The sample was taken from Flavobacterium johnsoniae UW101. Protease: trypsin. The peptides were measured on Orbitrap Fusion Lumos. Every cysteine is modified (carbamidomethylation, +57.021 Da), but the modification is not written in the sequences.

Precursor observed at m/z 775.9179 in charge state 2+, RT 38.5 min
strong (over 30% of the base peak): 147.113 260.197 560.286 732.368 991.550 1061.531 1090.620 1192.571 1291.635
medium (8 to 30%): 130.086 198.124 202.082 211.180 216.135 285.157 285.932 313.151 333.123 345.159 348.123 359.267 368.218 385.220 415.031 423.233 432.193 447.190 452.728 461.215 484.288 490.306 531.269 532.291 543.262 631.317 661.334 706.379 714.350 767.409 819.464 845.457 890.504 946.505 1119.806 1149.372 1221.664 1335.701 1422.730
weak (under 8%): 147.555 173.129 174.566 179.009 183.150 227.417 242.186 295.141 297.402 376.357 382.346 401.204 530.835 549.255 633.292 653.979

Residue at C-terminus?
K = lysine.

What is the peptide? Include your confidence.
{"KSNMVTALTDMVIK": "99%"}

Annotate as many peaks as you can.
* 130.086 = y1-NH3
* 147.113 = y1
* 198.124 = b2-H2O
* 202.082 = int(SN)
* 216.135 = b2
* 242.186 = y2-H2O
* 260.197 = y2
* 313.151 = b3-NH3
* 333.123 = int(SNM)
* 345.159 = int(NMV)
* 348.123 = int(TDM)
* 359.267 = y3
* 401.204 = int(ALTD)
* 423.233 = b8++
* 432.193 = int(SNMV)
* 447.190 = int(TDMV)
* 461.215 = b4
* 490.306 = y4
* 531.269 = b10++
* 532.291 = a5
* 543.262 = b5-NH3
* 560.286 = b5
* 661.334 = b6
* 706.379 = y6
* 732.368 = b7
* 767.409 = precursor-NH3++
* 819.464 = y7
* 845.457 = b8
* 890.504 = y8
* 946.505 = b9
* 991.550 = y9
* 1061.531 = b10
* 1090.620 = y10
* 1192.571 = b11
* 1221.664 = y11
* 1291.635 = b12
* 1335.701 = y12
* 1422.730 = y13

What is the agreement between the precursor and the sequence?
Since the calculated m/z is 775.9177, the error works out to +0.3 ppm.

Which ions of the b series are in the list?
b2, b4, b5, b6, b7, b8, b9, b10, b11 and b12.

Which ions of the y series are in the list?
y1, y2, y3, y4, y6, y7, y8, y9, y10, y11, y12 and y13.

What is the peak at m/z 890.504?
Peak m/z 890.504 -> y8: the last 8 residues (ALTDMVIK), charge 1+.